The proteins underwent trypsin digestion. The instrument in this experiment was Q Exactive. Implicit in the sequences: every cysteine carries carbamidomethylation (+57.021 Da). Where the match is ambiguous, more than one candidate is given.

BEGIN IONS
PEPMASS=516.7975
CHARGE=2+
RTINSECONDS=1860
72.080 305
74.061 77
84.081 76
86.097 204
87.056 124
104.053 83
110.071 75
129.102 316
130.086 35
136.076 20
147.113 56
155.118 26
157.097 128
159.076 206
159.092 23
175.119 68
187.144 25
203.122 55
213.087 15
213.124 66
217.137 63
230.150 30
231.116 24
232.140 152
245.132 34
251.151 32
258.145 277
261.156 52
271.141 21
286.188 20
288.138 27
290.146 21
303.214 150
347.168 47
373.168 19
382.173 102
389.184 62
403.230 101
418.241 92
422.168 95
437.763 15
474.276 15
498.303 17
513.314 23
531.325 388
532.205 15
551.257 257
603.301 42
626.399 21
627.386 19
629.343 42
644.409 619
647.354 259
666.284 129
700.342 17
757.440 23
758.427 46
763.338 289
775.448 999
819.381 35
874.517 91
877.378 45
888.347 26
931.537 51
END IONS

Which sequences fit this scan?
TGVMLIDRK, probability 0.99

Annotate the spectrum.
y6 at 775.448, y5 at 644.409, y4 at 531.325, y1-H2O at 129.102, Imm-V at 72.080, b3 at 258.145, b2 at 159.076, Imm-L/I at 86.097, y2 at 303.214, GV internal at 157.097, y3 at 418.241, y7 at 874.517, Imm-M at 104.053, a1 at 74.061, Imm-K-NH3 at 84.081, ML-CO internal at 217.137, b4 at 389.184, y1 at 147.113, VM-CO internal at 203.122, y8 at 931.537, y6-NH3 at 758.427, y1-NH3 at 130.086, ML internal at 245.132, a3 at 230.150, GVM internal at 288.138, VM internal at 231.116, y4-H2O at 513.314, y6-H2O at 757.440, y5-H2O at 626.399, y2-NH3 at 286.188, y5-NH3 at 627.386, LIDR internal at 498.303, y7++ at 437.763

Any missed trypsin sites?
Cleavage did not occur after R8; the total is 1.

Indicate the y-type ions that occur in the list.
y1, y2, y3, y4, y5, y6, y7 and y8.

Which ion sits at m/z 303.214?
The m/z 303.214 peak is y2, meaning the last 2 residues (RK), charge 1+.